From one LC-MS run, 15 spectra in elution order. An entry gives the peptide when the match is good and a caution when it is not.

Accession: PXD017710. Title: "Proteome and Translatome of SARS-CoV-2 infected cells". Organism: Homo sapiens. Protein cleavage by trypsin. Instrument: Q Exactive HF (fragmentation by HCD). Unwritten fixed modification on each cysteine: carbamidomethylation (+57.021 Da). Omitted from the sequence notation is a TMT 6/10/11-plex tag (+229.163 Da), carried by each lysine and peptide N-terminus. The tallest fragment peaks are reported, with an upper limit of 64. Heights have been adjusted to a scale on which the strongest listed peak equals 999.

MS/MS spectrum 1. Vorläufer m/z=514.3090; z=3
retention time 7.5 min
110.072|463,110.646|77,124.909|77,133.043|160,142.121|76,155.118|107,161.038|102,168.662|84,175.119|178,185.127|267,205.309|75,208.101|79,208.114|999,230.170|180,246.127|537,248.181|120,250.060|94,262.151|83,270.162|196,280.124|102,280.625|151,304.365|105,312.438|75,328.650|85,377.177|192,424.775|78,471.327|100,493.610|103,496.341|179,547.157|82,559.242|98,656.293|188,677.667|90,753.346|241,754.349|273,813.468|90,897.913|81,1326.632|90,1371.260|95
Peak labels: no ion series assigned
Best match: no confident match

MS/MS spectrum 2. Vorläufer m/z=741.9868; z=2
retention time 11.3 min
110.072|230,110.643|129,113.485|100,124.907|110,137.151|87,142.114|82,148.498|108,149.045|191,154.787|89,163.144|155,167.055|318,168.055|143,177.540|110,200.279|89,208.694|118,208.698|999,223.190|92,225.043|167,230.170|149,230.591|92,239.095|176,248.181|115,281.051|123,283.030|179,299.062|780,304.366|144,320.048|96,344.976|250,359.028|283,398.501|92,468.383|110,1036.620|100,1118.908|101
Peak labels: no ion series assigned
Best match: unassigned

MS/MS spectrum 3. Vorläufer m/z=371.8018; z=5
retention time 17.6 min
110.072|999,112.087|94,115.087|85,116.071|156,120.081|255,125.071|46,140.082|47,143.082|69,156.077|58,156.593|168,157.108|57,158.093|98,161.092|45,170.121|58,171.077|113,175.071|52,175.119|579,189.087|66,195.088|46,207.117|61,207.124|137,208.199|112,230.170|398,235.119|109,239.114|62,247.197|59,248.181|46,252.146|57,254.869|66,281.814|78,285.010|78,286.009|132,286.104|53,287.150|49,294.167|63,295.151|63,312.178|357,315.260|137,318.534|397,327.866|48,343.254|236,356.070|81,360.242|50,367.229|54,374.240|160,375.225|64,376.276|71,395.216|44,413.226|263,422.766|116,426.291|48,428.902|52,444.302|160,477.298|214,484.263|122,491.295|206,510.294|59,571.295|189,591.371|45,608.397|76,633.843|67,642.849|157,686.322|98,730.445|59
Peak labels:
* 175.119 = y1
* 312.178 = y2
* 156.593 = y2^2
* 413.226 = y3
* 207.117 = y3^2
* 484.263 = y4
* 571.295 = y5
* 686.322 = y6
* 343.254 = b1
* 444.302 = b2
* 591.371 = b3
* 374.240 = b4^2
* 422.766 = b5^2
* 491.295 = b6^2
* 327.866 = b6^3
* 642.849 = b9^2
* 428.902 = b9^3
* 157.108 = y1-18
* 158.093 = y1-17
* 294.167 = y2-18
* 295.151 = y2-17
* 395.216 = y3-18
* 426.291 = b2-18
* 730.445 = b4-17
* 633.843 = b9-18^2
* 315.260 = a1
* 161.092 = int ST-28
* 171.077 = int ST-18
* 189.087 = int ST
* 207.124 = int PH-28
* 235.119 = int PH
* 239.114 = int TH
* 110.072 = H immonium
* 112.087 = R-17 immonium
* 120.081 = F immonium
* 230.170 = whole tag
Best match: LTFRPHSTDSATHR
Match confidence: 0.99
Modifications: only the fixed ones | Chemical formula: C77[13C]4H128N25[15N]O24 | Share of listed intensity explained: 71% | From protein: RNA polymerase-associated protein LEO1 (LEO1, Q8WVC0) | Stretches of unproven order: S7-T8

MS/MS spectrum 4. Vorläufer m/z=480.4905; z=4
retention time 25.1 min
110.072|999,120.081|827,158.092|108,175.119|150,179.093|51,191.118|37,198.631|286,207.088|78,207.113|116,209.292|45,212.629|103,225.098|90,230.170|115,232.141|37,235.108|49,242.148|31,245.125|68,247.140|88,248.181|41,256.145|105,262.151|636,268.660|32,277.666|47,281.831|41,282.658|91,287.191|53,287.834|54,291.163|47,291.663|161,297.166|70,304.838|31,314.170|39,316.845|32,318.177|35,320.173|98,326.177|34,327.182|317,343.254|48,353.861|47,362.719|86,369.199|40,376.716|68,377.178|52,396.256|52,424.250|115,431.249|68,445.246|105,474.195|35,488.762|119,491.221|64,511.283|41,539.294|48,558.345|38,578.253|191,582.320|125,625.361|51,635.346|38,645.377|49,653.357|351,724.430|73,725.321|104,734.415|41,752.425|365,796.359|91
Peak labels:
* 175.119 = y1
* 262.151 = y2
* 377.178 = y3
* 491.221 = y4
* 578.253 = y5
* 725.321 = y6
* 796.359 = y7
* 287.191 = b1
* 424.250 = b2
* 212.629 = b2^2
* 511.283 = b3
* 256.145 = b3^2
* 582.320 = b4
* 291.663 = b4^2
* 653.357 = b5
* 327.182 = b5^2
* 752.425 = b6
* 376.716 = b6^2
* 445.246 = b7^2
* 297.166 = b7^3
* 488.762 = b8^2
* 326.177 = b8^3
* 158.092 = y1-17
* 245.125 = y2-17
* 474.195 = y4-17
* 247.140 = b3-18^2
* 282.658 = b4-18^2
* 635.346 = b5-18
* 318.177 = b5-18^2
* 734.415 = b6-18
* 396.256 = a2
* 625.361 = a5
* 724.430 = a6
* 207.088 = int HS-18
* 207.113 = int SF-28
* 225.098 = int HS
* 235.108 = int SF
* 242.148 = int AAV
* 110.072 = H immonium
* 120.081 = F immonium
* 230.170 = whole tag
Best match: GHSAAVHSFAFSNDSR
Match confidence: 0.99
Modifications: only the fixed ones | Chemical formula: C80[13C]4H124N25[15N]O26 | Share of listed intensity explained: 83% | From protein: Transducin beta-like protein 2 (TBL2, Q9Y4P3) | Stretches of unproven order: none

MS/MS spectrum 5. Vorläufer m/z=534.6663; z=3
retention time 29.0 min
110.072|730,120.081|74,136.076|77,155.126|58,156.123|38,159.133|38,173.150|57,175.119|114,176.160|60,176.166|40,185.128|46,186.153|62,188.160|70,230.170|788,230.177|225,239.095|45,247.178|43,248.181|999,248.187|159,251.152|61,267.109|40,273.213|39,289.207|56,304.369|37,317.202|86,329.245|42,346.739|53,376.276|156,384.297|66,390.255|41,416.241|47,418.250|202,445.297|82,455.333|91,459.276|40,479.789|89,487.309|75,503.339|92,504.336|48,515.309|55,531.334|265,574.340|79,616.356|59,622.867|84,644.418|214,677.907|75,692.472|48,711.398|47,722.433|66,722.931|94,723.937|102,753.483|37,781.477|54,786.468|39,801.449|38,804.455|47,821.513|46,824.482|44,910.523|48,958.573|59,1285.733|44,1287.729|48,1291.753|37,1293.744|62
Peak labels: no ion series assigned
Best match: no confident match

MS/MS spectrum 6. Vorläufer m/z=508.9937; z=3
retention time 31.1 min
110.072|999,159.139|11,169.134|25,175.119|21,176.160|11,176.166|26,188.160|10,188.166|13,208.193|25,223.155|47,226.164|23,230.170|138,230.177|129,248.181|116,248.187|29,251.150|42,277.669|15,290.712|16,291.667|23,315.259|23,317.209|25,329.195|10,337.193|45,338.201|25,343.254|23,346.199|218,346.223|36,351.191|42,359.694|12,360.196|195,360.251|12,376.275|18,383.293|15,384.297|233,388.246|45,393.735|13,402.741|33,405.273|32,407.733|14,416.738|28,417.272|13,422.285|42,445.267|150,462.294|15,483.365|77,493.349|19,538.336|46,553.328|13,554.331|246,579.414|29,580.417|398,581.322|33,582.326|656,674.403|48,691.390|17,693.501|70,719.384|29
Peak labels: no ion series assigned
Best match: no confident match

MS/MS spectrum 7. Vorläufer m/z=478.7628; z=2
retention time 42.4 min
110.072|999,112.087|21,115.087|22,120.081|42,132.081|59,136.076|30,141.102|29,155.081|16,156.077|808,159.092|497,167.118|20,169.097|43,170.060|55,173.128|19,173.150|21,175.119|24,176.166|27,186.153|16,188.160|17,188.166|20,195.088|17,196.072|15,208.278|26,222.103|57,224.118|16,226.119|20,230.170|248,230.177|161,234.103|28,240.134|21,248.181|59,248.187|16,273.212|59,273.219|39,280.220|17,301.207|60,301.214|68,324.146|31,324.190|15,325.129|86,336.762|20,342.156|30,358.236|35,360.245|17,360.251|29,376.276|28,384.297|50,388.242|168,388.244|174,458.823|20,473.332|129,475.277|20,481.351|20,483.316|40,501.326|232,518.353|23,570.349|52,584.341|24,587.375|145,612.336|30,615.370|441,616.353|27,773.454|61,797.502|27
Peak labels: no ion series assigned
Best match: not identified

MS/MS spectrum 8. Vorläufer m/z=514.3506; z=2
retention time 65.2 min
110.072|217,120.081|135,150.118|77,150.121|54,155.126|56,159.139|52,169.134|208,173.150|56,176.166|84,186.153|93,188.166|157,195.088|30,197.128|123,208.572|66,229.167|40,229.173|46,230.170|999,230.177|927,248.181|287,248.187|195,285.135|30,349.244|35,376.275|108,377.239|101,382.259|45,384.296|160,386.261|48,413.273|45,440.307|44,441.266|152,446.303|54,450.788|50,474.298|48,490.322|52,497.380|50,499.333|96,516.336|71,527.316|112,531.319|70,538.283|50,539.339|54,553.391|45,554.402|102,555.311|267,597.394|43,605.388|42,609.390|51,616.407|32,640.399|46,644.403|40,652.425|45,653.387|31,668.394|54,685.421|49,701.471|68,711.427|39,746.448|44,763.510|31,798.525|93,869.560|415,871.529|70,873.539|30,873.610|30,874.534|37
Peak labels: no ion series assigned
Best match: no reliable match

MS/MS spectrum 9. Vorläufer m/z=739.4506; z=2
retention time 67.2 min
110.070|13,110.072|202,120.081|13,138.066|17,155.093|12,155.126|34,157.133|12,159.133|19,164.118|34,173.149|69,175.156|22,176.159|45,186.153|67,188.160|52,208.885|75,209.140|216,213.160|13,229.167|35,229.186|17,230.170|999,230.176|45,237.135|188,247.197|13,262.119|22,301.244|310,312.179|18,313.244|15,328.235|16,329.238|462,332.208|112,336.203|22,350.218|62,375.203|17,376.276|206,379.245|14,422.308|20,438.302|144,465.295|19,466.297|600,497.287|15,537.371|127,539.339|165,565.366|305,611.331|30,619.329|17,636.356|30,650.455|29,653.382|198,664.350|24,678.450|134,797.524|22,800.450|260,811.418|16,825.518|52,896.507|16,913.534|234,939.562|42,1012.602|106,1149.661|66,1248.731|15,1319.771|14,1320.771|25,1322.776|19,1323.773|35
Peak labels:
* 376.276 = y1
* 539.339 = y2
* 653.382 = y3
* 800.450 = y4
* 913.534 = y5
* 1012.602 = y6
* 1149.661 = y7
* 329.238 = b1
* 466.297 = b2
* 565.366 = b3
* 678.450 = b4
* 825.518 = b5
* 939.562 = b6
* 636.356 = y3-17
* 896.507 = y5-17
* 301.244 = a1
* 438.302 = a2
* 537.371 = a3
* 650.455 = a4
* 797.524 = a5
* 209.140 = int HV-28
* 213.160 = int VI
* 237.135 = int HV
* 262.119 = int FN
* 350.218 = int HVI
* 375.203 = int IFN
* 497.287 = int HVIF
* 110.072 = H immonium
* 120.081 = F immonium
* 230.170 = whole tag
Best match: VHVIFNYK
Match confidence: 0.99
Modifications: only the fixed ones | Chemical formula: C66[13C]8H114N14[15N]2O15 | Share of listed intensity explained: 84% | From protein: Calreticulin (CALR, P27797) | Stretches of unproven order: none

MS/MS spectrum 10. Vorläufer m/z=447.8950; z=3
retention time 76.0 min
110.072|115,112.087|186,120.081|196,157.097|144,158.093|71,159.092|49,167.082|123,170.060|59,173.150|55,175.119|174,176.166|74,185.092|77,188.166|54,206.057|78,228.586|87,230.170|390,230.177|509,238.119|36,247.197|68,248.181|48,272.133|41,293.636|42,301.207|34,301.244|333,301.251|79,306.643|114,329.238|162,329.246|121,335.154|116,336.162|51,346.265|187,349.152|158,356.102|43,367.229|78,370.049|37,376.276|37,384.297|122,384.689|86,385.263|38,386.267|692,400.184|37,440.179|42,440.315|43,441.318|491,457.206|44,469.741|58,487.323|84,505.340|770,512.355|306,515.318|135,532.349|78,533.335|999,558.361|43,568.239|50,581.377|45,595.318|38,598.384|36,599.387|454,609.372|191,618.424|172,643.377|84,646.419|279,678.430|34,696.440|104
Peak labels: no ion series assigned
Best match: unknown

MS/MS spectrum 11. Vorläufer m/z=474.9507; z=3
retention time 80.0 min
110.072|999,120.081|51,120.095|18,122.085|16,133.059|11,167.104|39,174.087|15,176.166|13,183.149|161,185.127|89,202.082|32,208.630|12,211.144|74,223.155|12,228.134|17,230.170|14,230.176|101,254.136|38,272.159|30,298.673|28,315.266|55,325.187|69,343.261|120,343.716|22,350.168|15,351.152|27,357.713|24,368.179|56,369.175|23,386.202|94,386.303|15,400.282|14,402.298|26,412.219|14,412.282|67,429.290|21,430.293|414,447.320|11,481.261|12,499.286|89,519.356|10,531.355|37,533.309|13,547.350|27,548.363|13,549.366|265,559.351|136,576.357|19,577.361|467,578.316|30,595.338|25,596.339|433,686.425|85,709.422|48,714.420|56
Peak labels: no ion series assigned
Best match: unidentified

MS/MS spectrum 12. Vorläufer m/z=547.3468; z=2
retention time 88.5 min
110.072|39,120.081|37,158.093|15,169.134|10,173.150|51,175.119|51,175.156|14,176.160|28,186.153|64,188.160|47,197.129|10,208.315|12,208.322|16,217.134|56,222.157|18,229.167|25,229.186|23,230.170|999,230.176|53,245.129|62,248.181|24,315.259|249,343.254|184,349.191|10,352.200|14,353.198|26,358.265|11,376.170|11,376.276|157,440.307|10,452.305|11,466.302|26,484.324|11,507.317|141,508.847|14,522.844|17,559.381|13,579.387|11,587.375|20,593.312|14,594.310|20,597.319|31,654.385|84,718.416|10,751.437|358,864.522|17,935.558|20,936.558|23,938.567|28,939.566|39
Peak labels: no ion series assigned
Best match: unknown

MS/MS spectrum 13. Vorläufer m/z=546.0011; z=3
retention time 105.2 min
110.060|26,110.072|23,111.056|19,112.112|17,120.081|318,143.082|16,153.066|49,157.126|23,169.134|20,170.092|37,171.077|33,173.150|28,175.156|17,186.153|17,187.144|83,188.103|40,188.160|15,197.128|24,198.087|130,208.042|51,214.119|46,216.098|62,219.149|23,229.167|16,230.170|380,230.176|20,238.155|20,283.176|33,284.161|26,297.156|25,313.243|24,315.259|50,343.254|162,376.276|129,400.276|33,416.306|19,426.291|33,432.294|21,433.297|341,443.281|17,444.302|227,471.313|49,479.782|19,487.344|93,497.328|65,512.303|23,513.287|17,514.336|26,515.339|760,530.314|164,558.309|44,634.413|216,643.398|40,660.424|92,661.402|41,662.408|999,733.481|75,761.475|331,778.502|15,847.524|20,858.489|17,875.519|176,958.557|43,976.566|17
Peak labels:
* 376.276 = y1
* 433.297 = y2
* 660.424 = y4
* 343.254 = b1
* 444.302 = b2
* 515.339 = b3
* 662.408 = b4
* 761.475 = b5
* 875.519 = b6
* 976.566 = b7
* 530.314 = y3-17
* 643.398 = y4-17
* 426.291 = b2-18
* 497.328 = b3-18
* 858.489 = b6-17
* 958.557 = b7-18
* 315.259 = a1
* 416.306 = a2
* 487.344 = a3
* 634.413 = a4
* 733.481 = a5
* 847.524 = a6
* 188.103 = int NT-28
* 198.087 = int NT-18
* 214.119 = int VN
* 216.098 = int NT
* 120.081 = F immonium
* 230.170 = whole tag
Best match: LTAFVNTLNGK
Match confidence: 0.99
Modifications: only the fixed ones | Chemical formula: C69[13C]8H128N16[15N]2O20 | Share of listed intensity explained: 84% | Stretches of unproven order: L8-N9

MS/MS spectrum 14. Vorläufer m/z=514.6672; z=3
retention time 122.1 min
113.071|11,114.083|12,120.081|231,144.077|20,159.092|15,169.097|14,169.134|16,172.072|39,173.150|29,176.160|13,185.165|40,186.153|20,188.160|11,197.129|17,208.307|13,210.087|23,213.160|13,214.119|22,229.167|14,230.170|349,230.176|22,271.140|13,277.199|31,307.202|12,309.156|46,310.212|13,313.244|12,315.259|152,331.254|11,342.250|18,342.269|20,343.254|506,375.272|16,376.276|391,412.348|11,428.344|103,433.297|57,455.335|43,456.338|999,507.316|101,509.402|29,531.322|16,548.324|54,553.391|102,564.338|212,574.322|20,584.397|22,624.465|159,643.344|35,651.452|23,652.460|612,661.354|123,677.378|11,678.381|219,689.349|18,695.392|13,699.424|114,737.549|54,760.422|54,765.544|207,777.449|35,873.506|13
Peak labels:
* 376.276 = y1
* 507.316 = y2
* 564.338 = y3
* 678.381 = y4
* 777.449 = y5
* 343.254 = b1
* 456.338 = b2
* 553.391 = b3
* 652.460 = b4
* 765.544 = b5
* 661.354 = y4-17
* 760.422 = y5-17
* 873.506 = y6-17
* 315.259 = a1
* 428.344 = a2
* 624.465 = a4
* 737.549 = a5
* 144.077 = int NG-28
* 169.134 = int PV-28
* 172.072 = int NG
* 185.165 = int VL-28
* 197.129 = int PV
* 213.160 = int VL
* 214.119 = int VN
* 271.140 = int VNG
* 310.212 = int IPV
* 230.170 = whole tag
Best match: LIPVLVNGMK
Match confidence: 0.99
Modifications: only the fixed ones | Chemical formula: C66[13C]8H130N14[15N]2O16S | Share of listed intensity explained: 81% | From protein: Transportin-1 (TNPO1, Q92973) | Stretches of unproven order: none

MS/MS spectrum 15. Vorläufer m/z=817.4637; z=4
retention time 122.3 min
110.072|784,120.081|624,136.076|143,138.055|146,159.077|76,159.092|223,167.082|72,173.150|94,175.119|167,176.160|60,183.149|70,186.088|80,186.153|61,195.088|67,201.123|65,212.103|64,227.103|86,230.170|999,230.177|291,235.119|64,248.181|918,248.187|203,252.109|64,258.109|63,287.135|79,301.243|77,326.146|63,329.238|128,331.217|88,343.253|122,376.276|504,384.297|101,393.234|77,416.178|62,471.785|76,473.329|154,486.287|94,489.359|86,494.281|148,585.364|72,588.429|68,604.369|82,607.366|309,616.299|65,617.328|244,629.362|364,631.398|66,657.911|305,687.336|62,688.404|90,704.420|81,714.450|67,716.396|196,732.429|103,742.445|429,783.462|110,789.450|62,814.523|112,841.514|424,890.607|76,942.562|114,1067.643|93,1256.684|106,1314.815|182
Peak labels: no ion series assigned
Best match: no peptide assigned